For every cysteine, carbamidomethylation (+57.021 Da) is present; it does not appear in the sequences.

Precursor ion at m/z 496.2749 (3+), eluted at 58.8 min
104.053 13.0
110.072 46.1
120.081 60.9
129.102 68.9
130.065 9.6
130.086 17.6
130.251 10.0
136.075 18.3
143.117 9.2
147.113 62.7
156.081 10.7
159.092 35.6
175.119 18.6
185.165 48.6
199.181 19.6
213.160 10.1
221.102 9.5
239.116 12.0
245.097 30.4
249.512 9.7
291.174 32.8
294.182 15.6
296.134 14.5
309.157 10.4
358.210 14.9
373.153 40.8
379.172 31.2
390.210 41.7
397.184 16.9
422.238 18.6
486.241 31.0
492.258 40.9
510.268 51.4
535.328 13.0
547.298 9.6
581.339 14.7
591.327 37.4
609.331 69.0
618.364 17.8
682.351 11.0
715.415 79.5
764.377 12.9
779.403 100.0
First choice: GTHTLVVPM(+15.99)QLFK
Reliability: firm, 99%
Molecular formula: C68H111N17O18S
Monoisotopic mass: 1485.8014 Da
Bonds covered: 9 of 12
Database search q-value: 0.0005
Protein match: Xaa-Pro dipeptidase (DPMN_175637, A0A9D4IG83)
Protein positions: 13-25
Order not shown by the fragments: G1-H3, Q10-L11
Peak identities: y1 = 147.113, y2 = 294.182, y4 = 535.328, y5 = 682.351, y6 = 779.403, y6²⁺ = 390.210, b3 = 296.134, b4 = 397.184, b5 = 510.268, b6 = 609.331, y1-H2O = 129.102, y1-NH3 = 130.086, y5-CH4SO = 618.364, y6-CH4SO = 715.415, y6-CH4SO²⁺ = 358.210, b4-H2O = 379.172, b5-H2O = 492.258, b6-H2O = 591.327, a6 = 581.339, LV-CO internal = 185.165, LV internal = 213.160, PM(+15.99) internal = 245.097, PM(+15.99)Q internal = 373.153, PM(+15.99)QL internal = 486.241, imm. M = 104.053, imm. H = 110.072, imm. F = 120.081

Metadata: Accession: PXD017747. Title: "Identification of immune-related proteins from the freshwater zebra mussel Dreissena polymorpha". The sample was sourced from Dreissena polymorpha. Enzymatic digestion was performed using trypsin. Spectra from Q Exactive HF.